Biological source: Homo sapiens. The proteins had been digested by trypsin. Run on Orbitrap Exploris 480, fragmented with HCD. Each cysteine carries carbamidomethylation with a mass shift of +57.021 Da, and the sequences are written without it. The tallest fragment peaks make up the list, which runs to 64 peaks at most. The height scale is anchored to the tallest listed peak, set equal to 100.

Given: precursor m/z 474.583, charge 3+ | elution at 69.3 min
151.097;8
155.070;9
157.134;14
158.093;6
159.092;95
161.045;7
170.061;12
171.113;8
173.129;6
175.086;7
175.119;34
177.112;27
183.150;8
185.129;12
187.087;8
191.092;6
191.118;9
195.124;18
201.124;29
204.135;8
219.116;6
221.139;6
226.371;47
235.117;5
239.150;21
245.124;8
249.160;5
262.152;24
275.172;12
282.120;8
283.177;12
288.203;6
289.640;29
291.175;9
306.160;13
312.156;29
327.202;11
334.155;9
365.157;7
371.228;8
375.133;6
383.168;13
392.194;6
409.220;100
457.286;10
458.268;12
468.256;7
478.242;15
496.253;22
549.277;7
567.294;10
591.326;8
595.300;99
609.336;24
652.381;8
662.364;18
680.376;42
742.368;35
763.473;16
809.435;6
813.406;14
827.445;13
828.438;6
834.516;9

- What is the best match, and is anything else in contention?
  SGHTLLAFWFSR [very high]

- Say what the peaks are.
  internal-LA-CO (157.134), y1-NH3 (158.093), imm(W) (159.092), y1 (175.119), internal-LA (185.129), y2-NH3 (245.124), y2 (262.152), b3 (282.120), y4-NH3^2 (289.640), internal-FW-CO (306.160), internal-FW (334.155), b4-H2O (365.157), b4 (383.168), y3-NH3 (392.194), y3 (409.220), a5 (468.256), b5-H2O (478.242), b5 (496.253), b6-H2O (591.326), y4 (595.300), b6 (609.336), a7 (652.381), b7-H2O (662.364), b7 (680.376), y5 (742.368), b8-H2O (809.435), y6 (813.406), b8 (827.445)

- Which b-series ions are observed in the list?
  b3, b4, b5, b6, b7 and b8.

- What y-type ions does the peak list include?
  y1, y2, y3, y4, y5 and y6.

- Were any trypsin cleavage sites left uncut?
  No missed cleavages.